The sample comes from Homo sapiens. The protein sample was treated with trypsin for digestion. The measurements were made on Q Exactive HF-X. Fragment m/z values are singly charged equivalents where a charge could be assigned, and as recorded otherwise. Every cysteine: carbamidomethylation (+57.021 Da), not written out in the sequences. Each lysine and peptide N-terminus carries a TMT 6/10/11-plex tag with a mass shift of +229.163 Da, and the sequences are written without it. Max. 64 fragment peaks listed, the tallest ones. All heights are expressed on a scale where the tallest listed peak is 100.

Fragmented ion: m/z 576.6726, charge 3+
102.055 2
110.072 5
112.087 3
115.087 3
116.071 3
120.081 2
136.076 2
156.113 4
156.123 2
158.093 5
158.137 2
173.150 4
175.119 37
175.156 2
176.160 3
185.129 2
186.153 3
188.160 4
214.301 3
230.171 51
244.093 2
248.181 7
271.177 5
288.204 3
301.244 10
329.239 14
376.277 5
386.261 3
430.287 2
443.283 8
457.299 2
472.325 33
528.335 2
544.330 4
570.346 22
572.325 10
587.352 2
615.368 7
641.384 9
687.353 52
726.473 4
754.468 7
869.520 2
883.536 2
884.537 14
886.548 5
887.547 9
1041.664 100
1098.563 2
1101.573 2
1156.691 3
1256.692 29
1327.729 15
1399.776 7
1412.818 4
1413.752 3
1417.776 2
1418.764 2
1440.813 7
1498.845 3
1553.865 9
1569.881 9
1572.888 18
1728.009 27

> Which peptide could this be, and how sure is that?
VNEDPKDALLR (99%)

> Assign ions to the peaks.
m/z 175.119: y1
m/z 288.204: y2
m/z 472.325: y4
m/z 587.352: y5
m/z 1041.664: y7
m/z 1156.691: y8
m/z 1399.776: y10
m/z 329.239: b1
m/z 443.283: b2
m/z 572.325: b3
m/z 687.353: b4
m/z 1256.692: b7
m/z 1327.729: b8
m/z 1440.813: b9
m/z 158.093: y1-NH3
m/z 271.177: y2-NH3
m/z 301.244: a1
m/z 544.330: a3
m/z 1412.818: a9
m/z 1728.009: parent
m/z 185.129: internal AL
m/z 244.093: internal NE
m/z 570.346: internal DPK
m/z 641.384: internal PKDA
m/z 754.468: internal PKDAL
m/z 102.055: immonium E
m/z 112.087: immonium R-NH3
m/z 230.171: whole tag

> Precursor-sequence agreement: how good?
Calculated m/z 576.6734 implies an error of -1.4 ppm.

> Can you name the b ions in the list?
b1, b2, b3, b4, b7, b8 and b9.

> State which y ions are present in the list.
y1, y2, y4, y5, y7, y8 and y10.

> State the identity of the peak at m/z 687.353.
The m/z 687.353 peak is b4, meaning the first 4 residues (VNED), charge 1+.